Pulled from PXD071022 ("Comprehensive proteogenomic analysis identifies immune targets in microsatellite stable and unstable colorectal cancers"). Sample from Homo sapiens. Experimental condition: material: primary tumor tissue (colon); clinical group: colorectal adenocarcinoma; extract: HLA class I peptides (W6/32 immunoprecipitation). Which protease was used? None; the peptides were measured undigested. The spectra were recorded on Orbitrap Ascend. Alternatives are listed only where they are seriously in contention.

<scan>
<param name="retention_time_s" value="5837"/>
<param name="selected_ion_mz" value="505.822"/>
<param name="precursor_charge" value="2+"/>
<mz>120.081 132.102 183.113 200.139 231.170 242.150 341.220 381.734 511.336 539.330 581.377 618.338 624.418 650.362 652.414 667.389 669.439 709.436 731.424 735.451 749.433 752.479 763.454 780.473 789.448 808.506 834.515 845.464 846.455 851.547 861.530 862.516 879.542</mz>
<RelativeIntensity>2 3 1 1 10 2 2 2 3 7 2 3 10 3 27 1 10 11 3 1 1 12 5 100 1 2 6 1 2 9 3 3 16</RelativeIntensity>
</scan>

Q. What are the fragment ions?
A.
y1	132.102
y2	231.170
b5	539.330
b6	652.414
b7	780.473
b8	879.542
y3-H2O	341.220
b7-NH3	763.454
b7-H2O++	381.734
b8-H2O	861.530
b8-NH3	862.516
a5	511.336
a6	624.418
a7	752.479
a8	851.547
internal LQ	242.150
internal PRTLL	581.377
internal PRTLLQ	709.436

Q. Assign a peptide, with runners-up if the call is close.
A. {"APRTLLQVL": "almost certain"}

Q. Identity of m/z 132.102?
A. At m/z 132.102 the ion is y1, which denotes the last residue (L), charge 1+.